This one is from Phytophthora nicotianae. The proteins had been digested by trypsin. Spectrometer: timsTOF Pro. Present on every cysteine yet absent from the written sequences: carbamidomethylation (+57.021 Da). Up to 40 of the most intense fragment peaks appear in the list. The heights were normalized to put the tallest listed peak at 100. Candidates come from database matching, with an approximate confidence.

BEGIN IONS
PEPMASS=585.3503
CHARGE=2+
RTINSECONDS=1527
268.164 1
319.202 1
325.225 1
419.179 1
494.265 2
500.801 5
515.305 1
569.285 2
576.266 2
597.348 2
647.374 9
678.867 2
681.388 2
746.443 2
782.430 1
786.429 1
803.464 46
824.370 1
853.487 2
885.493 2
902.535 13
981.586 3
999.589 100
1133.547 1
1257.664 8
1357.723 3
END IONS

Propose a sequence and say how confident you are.
- GIPVGVTNLTAK	very high

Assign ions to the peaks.
268.164 (b3), 319.202 (y3), 647.374 (y6), 746.443 (y7), 786.429 (y8-NH3), 803.464 (y8), 902.535 (y9), 981.586 (y10-H2O), 999.589 (y10)

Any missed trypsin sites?
Count: 0.

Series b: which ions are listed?
b3.

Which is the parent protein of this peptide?
Argininosuccinate synthase (AM588_10002006, A0A0W8CZD1), residues 235 to 246; number of other genes with the same peptide: 1.